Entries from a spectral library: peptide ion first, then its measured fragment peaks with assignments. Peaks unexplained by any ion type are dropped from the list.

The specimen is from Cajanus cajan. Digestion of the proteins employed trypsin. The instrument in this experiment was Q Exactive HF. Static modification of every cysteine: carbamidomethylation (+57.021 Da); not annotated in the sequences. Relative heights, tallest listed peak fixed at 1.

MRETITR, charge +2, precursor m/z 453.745
BEGIN PEAKS
175.119=1.000 "y1"
619.342=0.886 "y5"
271.122=0.510 "b2-NH3"
490.299=0.406 "y4"
758.417=0.393 "y6-NH3"
603.328=0.381 "a5"
158.093=0.353 "y1-NH3"
631.322=0.349 "b5"
518.239=0.347 "b4"
259.140=0.298 "y2-NH3"
704.378=0.184 "a6"
445.233=0.180 "precursor-NH3++"
732.370=0.166 "b6"
444.740=0.164 "precursor-H2O++"
379.711=0.157 "y6-NH3++"
601.333=0.153 "y5-H2O"
714.364=0.153 "b6-H2O"
288.149=0.152 "b2"
276.166=0.146 "y2"
400.165=0.106 "b3-NH3"
389.250=0.059 "y3"
417.191=0.051 "b3"
388.224=0.050 "y6++"
501.213=0.047 "b4-NH3"
157.108=0.043 "y1-H2O"
371.242=0.042 "y3-H2O"
490.244=0.041 "a4"
389.196=0.039 "a3"
END PEAKS
Posterior probability: 0.99

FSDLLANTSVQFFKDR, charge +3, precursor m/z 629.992
BEGIN PEAKS
840.435=1.000 "y6"
350.134=0.804 "b3"
1026.538=0.772 "y8"
175.119=0.713 "y1"
1241.632=0.672 "y10"
712.376=0.635 "y5"
1312.666=0.569 "y11"
939.503=0.566 "y7"
1127.578=0.481 "y9"
332.124=0.465 "b3-H2O"
207.113=0.449 "a2"
229.118=0.374 "int. DL"
564.293=0.356 "y9++"
201.123=0.356 "int. DL-CO"
185.128=0.349 "int. LA"
235.108=0.349 "b2"
316.150=0.325 "int. SDL"
157.133=0.207 "int. LA-CO"
565.310=0.196 "y4"
1224.595=0.143 "y10-NH3"
656.839=0.127 "y11++"
227.175=0.121 "int. LL"
823.406=0.111 "y6-NH3"
END PEAKS
Posterior probability: 0.99

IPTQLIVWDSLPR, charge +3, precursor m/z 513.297
BEGIN PEAKS
472.288=1.000 "y4"
587.315=0.811 "y5"
159.092=0.780 "imm W"
440.250=0.699 "b4"
553.334=0.635 "b5"
773.394=0.558 "y6"
255.145=0.383 "y2-NH3"
327.166=0.382 "int. PTQ"
272.171=0.280 "y2"
525.339=0.215 "a5"
666.420=0.207 "b6"
175.119=0.163 "y1"
309.155=0.139 "int. PTQ-H2O"
872.463=0.126 "y7"
638.422=0.114 "a6"
412.255=0.114 "a4"
242.150=0.108 "int. QL"
385.257=0.106 "y3"
569.303=0.100 "y5-H2O"
652.402=0.096 "int. PTQLIV"
378.686=0.094 "y6-NH3++"
755.382=0.078 "y6-H2O"
535.323=0.062 "b5-H2O"
765.485=0.059 "b7"
423.223=0.035 "b4-NH3"
422.240=0.035 "b4-H2O"
173.128=0.031 "int. SL-CO"
343.198=0.029 "int. TQL"
201.123=0.029 "int. SL"
355.234=0.029 "int. QLI"
230.114=0.029 "int. TQ"
570.288=0.025 "y5-NH3"
227.175=0.025 "int. LI"
211.144=0.024 "b2"
737.489=0.023 "a7"
286.155=0.022 "int. VW"
756.370=0.021 "y6-NH3"
325.186=0.021 "int. TQL-H2O"
158.092=0.021 "y1-NH3"
371.133=0.018 "int. WDS-H2O"
368.228=0.018 "y3-NH3"
302.113=0.018 "int. WD"
258.160=0.018 "int. VW-CO"
389.145=0.018 "int. WDS"
END PEAKS
Posterior probability: 0.99